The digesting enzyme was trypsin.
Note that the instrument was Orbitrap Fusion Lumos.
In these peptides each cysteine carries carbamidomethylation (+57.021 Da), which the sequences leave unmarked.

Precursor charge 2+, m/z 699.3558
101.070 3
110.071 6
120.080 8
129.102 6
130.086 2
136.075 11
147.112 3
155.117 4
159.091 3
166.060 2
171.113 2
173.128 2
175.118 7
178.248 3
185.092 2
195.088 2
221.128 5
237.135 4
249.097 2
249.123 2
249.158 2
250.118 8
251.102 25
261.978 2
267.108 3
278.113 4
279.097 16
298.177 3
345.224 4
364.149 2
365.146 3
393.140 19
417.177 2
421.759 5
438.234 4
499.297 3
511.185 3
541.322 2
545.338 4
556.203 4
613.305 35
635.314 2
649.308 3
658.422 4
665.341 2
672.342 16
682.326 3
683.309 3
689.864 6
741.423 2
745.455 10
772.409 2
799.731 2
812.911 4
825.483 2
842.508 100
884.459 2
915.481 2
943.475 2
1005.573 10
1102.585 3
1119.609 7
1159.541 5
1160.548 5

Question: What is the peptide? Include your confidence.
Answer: DYNYPSLSIGLR
Posterior probability: 99%

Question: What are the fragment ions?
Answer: 136.075 Imm-Y; 171.113 int(IG); 175.118 y1; 185.092 int(PS); 250.118 int(YN-CO); 251.102 a2; 278.113 int(YN); 279.097 b2; 298.177 int(PSL); 345.224 y3; 365.146 a3; 393.140 b3; 421.759 y8 2+; 545.338 y5; 556.203 b4; 658.422 y6; 745.455 y7; 825.483 y8-NH3; 842.508 y8; 1005.573 y9; 1102.585 y10-NH3; 1119.609 y10

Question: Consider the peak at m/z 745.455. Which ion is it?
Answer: It is y7 at m/z 745.455: the last 7 residues (SLSIGLR), charge 1+.

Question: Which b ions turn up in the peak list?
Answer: b2, b3 and b4.

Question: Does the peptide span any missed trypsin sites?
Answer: Count: 0.